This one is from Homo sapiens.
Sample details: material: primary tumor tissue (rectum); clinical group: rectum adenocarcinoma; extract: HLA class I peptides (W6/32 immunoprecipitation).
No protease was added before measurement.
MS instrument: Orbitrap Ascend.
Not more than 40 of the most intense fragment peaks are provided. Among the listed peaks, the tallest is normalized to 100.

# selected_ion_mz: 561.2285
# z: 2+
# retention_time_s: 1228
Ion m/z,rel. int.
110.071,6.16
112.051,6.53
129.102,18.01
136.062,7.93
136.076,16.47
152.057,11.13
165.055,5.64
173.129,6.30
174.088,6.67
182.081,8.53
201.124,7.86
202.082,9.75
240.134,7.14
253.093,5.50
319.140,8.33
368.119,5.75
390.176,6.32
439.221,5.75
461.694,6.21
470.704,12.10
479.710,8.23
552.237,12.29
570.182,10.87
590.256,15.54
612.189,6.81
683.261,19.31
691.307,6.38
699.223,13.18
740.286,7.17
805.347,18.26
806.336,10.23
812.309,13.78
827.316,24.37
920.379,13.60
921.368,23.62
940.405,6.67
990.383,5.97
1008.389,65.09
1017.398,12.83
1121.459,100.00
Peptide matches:
1. NSDSQAEAHY (confidence 99%)
PTMs: none; Precursor mass error: +0.3 ppm; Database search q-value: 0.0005; Order taken from the database: N1-S2, S4-Q5, A6-E7
Peaks accounted for: 110.07 (Imm-H); 136.08 (Imm-Y); 174.09 (a2); 182.08 (y1); 202.08 (b2); 319.14 (y2); 390.18 (y3); 590.26 (y5); 805.35 (y7); 920.38 (y8); 990.38 (y9-NH3)
Likely co-fragmented peptide: LSDDHDEKY [z=2] - 201.12 (b2); 439.22 (y3); 683.26 (b6); 691.31 (y5); 806.34 (y6); 812.31 (b7); 940.41 (b8); 1008.39 (y8)